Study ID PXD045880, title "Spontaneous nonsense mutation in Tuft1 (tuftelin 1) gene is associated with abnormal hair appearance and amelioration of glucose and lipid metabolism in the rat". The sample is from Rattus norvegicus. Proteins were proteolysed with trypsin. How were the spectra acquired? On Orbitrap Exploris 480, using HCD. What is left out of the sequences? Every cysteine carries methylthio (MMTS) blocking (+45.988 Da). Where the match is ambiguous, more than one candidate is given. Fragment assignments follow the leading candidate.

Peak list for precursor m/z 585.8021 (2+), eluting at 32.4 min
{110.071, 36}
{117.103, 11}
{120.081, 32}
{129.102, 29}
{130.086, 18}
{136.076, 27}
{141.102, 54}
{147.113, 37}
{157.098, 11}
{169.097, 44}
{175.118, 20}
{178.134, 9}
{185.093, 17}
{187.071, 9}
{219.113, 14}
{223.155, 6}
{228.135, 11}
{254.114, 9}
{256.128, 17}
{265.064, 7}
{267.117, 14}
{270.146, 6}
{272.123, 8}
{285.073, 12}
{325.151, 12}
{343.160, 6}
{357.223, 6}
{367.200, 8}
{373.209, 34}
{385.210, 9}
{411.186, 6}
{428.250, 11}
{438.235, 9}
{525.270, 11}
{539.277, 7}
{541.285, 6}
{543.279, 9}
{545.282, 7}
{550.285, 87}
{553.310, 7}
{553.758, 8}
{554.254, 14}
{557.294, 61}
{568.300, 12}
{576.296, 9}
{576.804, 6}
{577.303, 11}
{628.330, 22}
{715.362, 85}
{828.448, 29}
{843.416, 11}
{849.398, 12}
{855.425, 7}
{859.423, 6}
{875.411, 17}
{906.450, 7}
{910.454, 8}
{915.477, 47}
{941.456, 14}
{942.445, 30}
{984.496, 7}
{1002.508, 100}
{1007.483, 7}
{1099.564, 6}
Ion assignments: 129.102 is y(1)-H2O | 130.086 is y(1)-NH3 | 141.102 is a(2) | 147.113 is y(1) | 157.098 is int PS-CO | 169.097 is b(2) | 185.093 is int PS | 228.135 is a(3) | 254.114 is int PSS-H2O | 256.128 is b(3) | 272.123 is int PSS | 325.151 is b(4)-H2O | 343.160 is b(4) | 373.209 is y(3) | 385.210 is int PSSL | 411.186 is int PSPE | 438.235 is b(5)-H2O | 525.270 is b(6)-H2O | 539.277 is y(5)-H2O | 541.285 is y(11)-H2O 2+ | 543.279 is b(6) | 550.285 is y(11) 2+ | 557.294 is y(5) | 576.804 is parent-H2O 2+ | 628.330 is y(6) | 715.362 is y(7) | 828.448 is y(8) | 915.477 is y(9) | 984.496 is y(10)-H2O | 1002.508 is y(10) | 1099.564 is y(11)
First choice: APSSLSAPSPEK 99%
Mods: none
Calculated monoisotopic mass: 1169.5928 Da
Mass error: -2.7 ppm
Bond coverage: 9 of 11
Taxon: Rattus norvegicus
Precursor neutral mass: 1169.590 Da
Residues the ladder does not order: P8-S9, P10-E11